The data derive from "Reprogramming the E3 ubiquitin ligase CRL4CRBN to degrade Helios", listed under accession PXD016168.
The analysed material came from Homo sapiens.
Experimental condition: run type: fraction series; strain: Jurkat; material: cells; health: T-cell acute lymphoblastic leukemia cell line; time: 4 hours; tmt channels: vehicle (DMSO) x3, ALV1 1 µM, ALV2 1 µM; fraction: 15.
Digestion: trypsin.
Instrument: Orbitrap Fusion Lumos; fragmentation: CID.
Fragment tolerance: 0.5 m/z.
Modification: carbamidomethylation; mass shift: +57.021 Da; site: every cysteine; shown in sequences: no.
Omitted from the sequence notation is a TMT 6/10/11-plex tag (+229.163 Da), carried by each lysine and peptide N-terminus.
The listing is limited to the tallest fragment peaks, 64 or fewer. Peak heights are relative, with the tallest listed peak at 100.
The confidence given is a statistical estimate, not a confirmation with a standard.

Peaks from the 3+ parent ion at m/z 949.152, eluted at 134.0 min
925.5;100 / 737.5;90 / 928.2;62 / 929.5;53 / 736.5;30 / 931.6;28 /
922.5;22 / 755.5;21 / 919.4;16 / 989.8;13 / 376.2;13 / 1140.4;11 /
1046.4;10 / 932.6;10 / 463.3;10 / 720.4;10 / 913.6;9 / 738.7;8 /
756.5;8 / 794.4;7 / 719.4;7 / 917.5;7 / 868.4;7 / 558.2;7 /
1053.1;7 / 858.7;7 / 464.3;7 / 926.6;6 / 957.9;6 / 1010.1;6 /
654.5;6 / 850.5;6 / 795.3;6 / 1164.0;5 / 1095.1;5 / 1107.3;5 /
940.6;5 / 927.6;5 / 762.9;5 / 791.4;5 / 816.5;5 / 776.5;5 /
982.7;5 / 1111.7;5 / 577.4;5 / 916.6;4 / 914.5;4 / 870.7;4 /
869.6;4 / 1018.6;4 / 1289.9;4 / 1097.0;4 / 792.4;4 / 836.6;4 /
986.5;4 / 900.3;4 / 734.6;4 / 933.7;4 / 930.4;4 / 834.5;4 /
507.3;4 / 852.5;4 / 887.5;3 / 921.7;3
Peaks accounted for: 376.2 -> y1; 507.3 -> y2; 654.5 -> y3; 755.5 -> y4; 868.4 -> y5; 982.7 -> y6; 1111.7 -> y7; 836.6 -> y12^2; 558.2 -> b3; 737.5 -> b11^2; 794.4 -> b12^2; 989.8 -> b15^2; 1046.4 -> b16^2; 850.5 -> y5-H2O; 756.5 -> y4 13C; 869.6 -> y5 13C
Potential peptides: {"RGDQIM[+15.9949]EVNGQNFENITFMK": "99%"}
Modifications: oxidation on M6
Formula: C117[13C]8H199N31[15N]2O38S2
Calculated mass: 2844.4304 Da
Share of listed intensity explained: 28%
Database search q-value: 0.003
Species: Homo sapiens
Order taken from the database: R1-D3, Q4-V8, N9-Q11